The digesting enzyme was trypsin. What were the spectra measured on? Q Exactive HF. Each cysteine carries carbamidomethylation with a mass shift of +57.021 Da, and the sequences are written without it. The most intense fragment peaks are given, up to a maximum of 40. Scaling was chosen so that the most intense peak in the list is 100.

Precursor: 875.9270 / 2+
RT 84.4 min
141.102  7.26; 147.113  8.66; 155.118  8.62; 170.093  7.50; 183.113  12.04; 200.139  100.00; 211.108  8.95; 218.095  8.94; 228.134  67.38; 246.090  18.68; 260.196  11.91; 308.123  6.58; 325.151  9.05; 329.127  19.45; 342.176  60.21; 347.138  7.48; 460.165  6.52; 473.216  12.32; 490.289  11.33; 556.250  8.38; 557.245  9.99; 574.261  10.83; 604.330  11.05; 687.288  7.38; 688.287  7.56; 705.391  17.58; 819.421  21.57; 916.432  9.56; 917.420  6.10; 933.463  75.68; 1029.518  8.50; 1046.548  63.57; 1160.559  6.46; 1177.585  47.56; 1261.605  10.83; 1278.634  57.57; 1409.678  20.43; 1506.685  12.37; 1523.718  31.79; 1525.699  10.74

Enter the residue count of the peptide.
It contains 15 residues.

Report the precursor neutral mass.
1749.839 Da, the result of (m/z minus 1.00728) times 2.

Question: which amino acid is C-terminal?
K, lysine.

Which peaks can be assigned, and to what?
y1 +K 147.113 | y2 +L 260.196 | y4 +TE 490.289 | y5 +N 604.330 | y7 +NT 819.421 | y8 +N 933.463 | y9 +I 1046.548 | y10 +M 1177.585 | y11 +T 1278.634 | y12 +M 1409.678 | y13 +N 1523.718 | b2 +NI 228.134 | b3 +N 342.176 | b4 +M 473.216 | b5 +T 574.261 | y8-NH3 916.432 | y9-NH3 1029.518 | y10-NH3 1160.559 | y11-NH3 1261.605 | y13-NH3 1506.685 | b2-NH3 211.108 | b3-NH3 325.151 | b5-H2O 556.250 | b6-H2O 687.288 | a2 200.139 | int NM-CO 218.095 | int NM 246.090 | int NMT-H2O 329.127 | int NMT 347.138

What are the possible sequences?
NINMTMINNTNTELK
Assignment confidence: 0.99
Other candidates: nothing close